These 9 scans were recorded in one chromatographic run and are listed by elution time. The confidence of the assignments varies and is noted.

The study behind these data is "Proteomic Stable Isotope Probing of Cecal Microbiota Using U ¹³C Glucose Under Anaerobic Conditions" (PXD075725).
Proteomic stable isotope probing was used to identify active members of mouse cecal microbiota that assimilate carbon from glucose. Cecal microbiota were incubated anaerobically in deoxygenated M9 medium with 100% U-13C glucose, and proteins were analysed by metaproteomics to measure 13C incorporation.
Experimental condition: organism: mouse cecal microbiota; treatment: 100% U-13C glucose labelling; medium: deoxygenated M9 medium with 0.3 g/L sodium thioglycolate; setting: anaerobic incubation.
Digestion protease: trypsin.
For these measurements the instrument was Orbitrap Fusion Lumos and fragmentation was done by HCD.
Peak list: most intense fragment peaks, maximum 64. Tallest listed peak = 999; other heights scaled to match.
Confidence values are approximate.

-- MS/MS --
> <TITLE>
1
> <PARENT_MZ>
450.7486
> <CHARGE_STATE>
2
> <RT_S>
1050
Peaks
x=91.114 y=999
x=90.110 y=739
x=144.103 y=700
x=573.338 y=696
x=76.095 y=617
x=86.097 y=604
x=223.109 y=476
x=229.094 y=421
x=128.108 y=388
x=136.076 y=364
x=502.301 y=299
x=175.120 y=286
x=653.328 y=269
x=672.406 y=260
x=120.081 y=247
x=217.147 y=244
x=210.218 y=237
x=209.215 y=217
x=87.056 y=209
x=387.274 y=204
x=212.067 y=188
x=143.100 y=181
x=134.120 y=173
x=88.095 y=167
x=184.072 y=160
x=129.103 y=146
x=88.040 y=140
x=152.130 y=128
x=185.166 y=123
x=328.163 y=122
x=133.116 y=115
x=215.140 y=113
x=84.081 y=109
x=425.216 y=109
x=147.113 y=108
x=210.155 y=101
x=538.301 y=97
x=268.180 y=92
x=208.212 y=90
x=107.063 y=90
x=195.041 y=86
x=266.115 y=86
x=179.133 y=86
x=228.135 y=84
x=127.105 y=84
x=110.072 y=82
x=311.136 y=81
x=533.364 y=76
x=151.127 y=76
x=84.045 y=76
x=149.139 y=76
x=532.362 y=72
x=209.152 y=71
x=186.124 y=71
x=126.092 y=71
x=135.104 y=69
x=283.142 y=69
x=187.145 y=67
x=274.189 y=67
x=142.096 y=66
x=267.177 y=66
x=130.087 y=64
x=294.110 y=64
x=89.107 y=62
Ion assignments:
Imm-L/I	86.097
a1	87.056
Imm-D	88.040
y1	175.120
b2-NH3	212.067
b2	229.094
y2	274.189
b3-NH3	311.136
b3	328.163
y3	387.274
y4	502.301
y5	573.338
y6	672.406
Peptide call: NNVADIVR (prob. 99%)
Calculated mass: 899.4825 Da; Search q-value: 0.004; Termini: one end was not made by the enzyme

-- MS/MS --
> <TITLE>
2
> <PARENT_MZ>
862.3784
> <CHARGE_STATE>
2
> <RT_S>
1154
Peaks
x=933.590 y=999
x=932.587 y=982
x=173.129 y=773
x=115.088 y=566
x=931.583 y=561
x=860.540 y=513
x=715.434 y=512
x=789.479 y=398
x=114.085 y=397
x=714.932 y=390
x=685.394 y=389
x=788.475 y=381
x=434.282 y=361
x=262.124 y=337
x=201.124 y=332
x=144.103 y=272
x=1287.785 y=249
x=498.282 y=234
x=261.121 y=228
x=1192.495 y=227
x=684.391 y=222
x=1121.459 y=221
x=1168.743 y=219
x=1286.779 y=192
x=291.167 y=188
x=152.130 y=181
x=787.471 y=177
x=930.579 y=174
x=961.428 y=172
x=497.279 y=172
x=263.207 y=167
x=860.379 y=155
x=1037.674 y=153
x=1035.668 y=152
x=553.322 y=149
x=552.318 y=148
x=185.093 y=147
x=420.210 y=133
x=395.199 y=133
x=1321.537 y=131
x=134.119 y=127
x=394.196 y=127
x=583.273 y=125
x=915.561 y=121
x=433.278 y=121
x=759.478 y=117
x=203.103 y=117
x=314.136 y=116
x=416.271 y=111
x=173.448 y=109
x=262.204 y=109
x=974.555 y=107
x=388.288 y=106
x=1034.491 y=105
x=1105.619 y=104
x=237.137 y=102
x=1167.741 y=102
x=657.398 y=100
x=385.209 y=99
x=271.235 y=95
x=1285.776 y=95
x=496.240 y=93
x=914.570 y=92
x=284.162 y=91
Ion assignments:
a2	173.129
b2	201.124
b3-H2O	284.162
y3	291.167
b4-H2O	385.209
y7	860.379
y8	961.428
y9	1121.459
y10	1192.495
y11	1321.537
Peptide call: TVTTEAC(+57.02)TEYYNSGK (prob. 95%)
Calculated mass: 1722.7407 Da; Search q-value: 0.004; Termini: one end was not made by the enzyme

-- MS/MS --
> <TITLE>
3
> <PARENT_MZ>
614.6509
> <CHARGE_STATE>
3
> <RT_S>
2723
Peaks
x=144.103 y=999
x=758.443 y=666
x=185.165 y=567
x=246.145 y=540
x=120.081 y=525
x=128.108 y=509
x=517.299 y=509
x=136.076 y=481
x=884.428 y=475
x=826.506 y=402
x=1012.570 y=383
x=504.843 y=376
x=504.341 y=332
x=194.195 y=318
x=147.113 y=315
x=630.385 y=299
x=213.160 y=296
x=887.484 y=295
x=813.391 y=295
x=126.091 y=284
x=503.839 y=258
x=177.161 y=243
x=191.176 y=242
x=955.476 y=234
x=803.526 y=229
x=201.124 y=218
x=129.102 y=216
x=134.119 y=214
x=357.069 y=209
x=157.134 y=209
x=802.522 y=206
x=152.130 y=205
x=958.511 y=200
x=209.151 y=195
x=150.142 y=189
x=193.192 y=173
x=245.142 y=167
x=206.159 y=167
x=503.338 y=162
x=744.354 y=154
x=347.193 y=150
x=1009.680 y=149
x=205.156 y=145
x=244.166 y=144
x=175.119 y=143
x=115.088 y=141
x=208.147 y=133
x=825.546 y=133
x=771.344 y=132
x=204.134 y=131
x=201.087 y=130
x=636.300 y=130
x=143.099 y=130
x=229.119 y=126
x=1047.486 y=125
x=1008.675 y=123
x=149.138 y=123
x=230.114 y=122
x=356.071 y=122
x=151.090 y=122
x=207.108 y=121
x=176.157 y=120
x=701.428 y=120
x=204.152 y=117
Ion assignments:
Imm-F	120.081
y1-H2O	129.102
y1	147.113
a2	157.134
y3	347.193
y5	517.299
y6	630.385
y7	701.428
y8	758.443
b8	813.391
b9	884.428
y9	887.484
Peptide call: LAGHESFAAAEGAIGIAEK (prob. 99%)
Calculated mass: 1840.9319 Da; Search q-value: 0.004; Termini: one end was not made by the enzyme

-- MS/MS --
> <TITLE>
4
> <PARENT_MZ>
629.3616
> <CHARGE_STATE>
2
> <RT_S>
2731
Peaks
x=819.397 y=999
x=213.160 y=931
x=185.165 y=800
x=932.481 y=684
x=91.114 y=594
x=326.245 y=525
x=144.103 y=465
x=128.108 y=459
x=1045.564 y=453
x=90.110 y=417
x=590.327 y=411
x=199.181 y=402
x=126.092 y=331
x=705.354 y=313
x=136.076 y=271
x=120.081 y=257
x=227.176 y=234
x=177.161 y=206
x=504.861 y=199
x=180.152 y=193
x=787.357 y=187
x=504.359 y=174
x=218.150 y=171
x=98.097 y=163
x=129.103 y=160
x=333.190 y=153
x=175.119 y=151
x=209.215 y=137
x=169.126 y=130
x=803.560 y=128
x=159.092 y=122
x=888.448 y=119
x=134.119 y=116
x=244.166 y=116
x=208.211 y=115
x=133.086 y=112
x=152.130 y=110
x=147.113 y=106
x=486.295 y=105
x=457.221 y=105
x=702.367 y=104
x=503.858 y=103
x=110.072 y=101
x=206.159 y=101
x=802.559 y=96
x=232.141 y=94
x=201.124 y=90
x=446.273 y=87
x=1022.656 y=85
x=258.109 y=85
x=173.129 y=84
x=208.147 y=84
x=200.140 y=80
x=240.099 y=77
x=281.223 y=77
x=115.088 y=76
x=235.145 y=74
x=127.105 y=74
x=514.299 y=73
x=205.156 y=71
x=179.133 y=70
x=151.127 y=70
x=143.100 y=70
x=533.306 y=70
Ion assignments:
int(SI-CO)	173.129
y1	175.119
a2	185.165
int(LL-CO)	199.181
int(SI)	201.124
b2	213.160
int(LL)	227.176
y2	232.141
b3	326.245
y3	333.190
y4	446.273
y5	533.306
y6	590.327
y7	705.354
y8	819.397
y9	932.481
y10	1045.564
Peptide call: VLLLNDGSITGR (prob. 75%)

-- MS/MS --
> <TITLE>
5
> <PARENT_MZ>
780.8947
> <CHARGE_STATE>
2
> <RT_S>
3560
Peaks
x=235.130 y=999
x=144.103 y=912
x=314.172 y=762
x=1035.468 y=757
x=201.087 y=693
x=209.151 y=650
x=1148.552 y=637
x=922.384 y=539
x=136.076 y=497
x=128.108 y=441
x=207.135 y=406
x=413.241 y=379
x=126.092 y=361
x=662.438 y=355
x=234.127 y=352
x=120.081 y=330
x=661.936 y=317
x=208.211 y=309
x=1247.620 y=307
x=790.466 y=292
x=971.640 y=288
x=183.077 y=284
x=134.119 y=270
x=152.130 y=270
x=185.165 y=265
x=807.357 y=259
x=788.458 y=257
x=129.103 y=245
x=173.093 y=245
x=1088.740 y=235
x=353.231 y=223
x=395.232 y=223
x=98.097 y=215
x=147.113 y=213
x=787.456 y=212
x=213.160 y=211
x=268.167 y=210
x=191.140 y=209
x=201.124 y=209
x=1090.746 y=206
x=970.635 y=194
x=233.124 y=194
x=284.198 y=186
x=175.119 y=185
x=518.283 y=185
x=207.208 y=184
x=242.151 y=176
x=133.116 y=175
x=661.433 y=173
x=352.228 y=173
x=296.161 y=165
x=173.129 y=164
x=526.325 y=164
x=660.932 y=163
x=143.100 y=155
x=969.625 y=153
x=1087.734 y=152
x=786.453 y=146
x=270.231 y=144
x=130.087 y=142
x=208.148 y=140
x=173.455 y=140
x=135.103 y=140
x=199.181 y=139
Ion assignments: no ion series assigned
Peptide call: not identified

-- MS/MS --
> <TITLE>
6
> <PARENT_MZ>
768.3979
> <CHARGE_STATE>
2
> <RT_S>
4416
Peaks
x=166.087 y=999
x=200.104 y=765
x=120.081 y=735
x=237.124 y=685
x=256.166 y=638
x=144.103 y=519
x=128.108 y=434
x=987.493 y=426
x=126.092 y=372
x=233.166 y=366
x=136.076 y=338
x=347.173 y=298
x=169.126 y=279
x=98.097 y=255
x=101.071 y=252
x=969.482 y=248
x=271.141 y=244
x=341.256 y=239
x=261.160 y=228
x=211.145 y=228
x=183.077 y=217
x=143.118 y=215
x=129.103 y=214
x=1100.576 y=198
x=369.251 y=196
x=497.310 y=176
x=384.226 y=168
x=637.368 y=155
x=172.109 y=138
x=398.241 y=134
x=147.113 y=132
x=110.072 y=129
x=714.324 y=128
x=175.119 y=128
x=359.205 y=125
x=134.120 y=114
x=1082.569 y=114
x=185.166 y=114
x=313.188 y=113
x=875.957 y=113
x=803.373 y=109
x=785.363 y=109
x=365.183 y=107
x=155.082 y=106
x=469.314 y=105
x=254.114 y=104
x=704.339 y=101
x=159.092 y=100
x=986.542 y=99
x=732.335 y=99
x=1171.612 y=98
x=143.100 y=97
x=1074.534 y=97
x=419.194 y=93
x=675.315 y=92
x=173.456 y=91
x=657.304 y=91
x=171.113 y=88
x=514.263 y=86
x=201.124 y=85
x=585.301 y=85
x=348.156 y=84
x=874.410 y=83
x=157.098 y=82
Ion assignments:
Imm-Q	101.071
Imm-F	120.081
a2	129.103
b2	157.098
y1	166.087
y2	237.124
b3	256.166
int(AQA)	271.141
int(IAQ)	313.188
a4	341.256
y3-H2O	347.173
y3-NH3	348.156
y3	365.183
b4	369.251
int(IAQA)	384.226
y4-NH3	419.194
a6	469.314
b6	497.310
b8-H2O	637.368
b12-H2O	969.482
b12	987.493
b13-H2O	1082.569
b13	1100.576
b14	1171.612
Peptide call: VGVIGAGTMGSGIAQAF (prob. 99%)
Calculated mass: 1534.7814 Da; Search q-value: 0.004; Termini: one end was not made by the enzyme

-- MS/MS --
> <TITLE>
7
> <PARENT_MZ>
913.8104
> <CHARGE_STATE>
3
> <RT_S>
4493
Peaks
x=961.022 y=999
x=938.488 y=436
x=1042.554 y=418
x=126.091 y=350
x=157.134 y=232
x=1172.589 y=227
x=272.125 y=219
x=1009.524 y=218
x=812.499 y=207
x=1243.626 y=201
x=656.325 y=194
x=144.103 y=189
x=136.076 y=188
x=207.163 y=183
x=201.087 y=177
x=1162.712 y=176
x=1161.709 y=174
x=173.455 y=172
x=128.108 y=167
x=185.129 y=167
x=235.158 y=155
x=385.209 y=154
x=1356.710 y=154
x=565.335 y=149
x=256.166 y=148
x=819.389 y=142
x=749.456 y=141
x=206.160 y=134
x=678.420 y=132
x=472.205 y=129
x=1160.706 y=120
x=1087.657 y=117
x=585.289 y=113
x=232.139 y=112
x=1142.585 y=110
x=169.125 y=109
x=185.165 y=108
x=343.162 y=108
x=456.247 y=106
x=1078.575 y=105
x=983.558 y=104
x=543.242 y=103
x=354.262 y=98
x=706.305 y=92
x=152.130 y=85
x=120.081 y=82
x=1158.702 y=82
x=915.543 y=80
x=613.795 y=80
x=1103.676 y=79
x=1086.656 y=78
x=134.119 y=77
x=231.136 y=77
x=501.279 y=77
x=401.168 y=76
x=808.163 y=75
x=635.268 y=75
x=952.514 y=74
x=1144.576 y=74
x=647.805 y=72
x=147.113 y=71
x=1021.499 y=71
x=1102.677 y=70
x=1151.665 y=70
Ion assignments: no ion series assigned
Peptide call: unidentified

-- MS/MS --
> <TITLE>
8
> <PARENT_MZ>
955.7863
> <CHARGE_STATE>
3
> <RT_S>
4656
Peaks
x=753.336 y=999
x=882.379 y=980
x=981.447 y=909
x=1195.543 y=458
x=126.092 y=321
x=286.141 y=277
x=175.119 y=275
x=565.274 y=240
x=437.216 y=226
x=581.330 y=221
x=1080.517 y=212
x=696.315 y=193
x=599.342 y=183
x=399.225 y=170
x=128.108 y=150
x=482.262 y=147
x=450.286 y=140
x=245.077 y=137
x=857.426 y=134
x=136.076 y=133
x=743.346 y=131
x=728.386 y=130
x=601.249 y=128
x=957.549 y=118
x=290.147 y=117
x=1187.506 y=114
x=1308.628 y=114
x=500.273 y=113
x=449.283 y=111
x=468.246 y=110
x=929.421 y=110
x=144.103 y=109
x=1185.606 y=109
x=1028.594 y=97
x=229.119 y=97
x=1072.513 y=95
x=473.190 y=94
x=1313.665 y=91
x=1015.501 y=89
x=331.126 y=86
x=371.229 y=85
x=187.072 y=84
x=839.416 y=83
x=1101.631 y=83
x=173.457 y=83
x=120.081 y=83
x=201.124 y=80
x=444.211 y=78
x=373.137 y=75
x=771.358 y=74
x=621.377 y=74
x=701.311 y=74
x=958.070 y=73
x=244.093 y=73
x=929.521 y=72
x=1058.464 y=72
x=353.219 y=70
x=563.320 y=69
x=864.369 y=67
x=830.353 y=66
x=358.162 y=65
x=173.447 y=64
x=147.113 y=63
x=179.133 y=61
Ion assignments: no ion series assigned
Peptide call: unknown

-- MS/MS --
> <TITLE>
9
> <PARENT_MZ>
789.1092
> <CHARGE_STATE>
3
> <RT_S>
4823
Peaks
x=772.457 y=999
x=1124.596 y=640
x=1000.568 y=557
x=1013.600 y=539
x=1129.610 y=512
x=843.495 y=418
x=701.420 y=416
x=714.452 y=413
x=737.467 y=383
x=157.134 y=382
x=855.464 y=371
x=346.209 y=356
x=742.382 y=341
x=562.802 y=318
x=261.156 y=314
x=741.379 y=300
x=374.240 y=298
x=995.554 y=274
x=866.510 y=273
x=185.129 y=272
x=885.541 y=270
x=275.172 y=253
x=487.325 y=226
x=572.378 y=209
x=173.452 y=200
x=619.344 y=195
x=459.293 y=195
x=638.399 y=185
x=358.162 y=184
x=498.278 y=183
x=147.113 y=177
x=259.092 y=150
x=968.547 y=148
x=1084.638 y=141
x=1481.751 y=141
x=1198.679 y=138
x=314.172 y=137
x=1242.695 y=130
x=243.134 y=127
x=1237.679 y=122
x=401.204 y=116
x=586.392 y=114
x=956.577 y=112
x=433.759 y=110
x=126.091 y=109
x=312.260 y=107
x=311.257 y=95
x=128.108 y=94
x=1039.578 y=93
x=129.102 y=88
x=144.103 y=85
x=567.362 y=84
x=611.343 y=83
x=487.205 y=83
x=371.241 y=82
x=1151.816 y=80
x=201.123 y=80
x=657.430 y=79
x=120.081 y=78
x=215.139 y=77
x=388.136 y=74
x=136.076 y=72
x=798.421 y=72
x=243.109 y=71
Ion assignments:
Imm-F	120.081
y1-H2O	129.102
y1	147.113
a2	157.134
b2	185.129
y2	261.156
b3	314.172
y3	374.240
b4	401.204
y4	487.325
y5	586.392
b6	611.343
Peptide call: ALESPLFHIAANAGLEGSVIINK selected as M+1 (prob. 85%)
Calculated mass: 2363.2849 Da